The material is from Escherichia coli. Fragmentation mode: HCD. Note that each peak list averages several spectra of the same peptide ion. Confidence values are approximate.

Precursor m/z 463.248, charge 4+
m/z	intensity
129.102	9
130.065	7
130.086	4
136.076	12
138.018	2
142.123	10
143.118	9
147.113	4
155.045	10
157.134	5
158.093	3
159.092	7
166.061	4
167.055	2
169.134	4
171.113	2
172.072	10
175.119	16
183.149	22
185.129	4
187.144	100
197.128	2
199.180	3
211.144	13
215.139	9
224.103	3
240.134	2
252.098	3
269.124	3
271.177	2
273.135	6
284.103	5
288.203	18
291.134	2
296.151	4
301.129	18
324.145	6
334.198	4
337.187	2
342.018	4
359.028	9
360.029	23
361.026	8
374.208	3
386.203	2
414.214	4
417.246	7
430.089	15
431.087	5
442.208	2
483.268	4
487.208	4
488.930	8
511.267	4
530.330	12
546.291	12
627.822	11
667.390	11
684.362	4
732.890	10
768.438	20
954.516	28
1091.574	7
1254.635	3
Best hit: TIGNPLYHWTHLELR (near certain, 99%)
Monoisotopic mass: 1848.9635 Da | Share of listed intensity explained: 73% | Source protein: Uronate isomerase (uxaC, P0A8G3) | Protein positions: 95-109 | Protein's organism: Escherichia coli | Residues the ladder does not order: T1-I2, G3-N4
Interpreted peaks:
  175.119 y1
  288.203 y2
  417.246 y3
  530.330 y4
  667.390 y5
  334.198 y5++
  768.438 y6
  954.516 y7
  1091.574 y8
  546.291 y8++
  1254.635 y9
  627.822 y9++
  684.362 y10++
  732.890 y11++
  488.930 y11+++
  215.139 b2
  386.203 b4
  158.093 y1-NH3
  271.177 y2-NH3
  197.128 b2-H2O
  187.144 a2
  143.118 int. IG-CO
  171.113 int. IG
  172.072 int. GN
  183.149 int. PL-CO
  211.144 int. PL
  269.124 int. GNP
  273.135 int. YH-CO
  296.151 int. HW-CO
  301.129 int. YH
  324.145 int. HW
  374.208 int. PLY
  414.214 int. LYH
  487.208 int. YHW
  511.267 int. PLYH
  136.076 Y immonium
  159.092 W immonium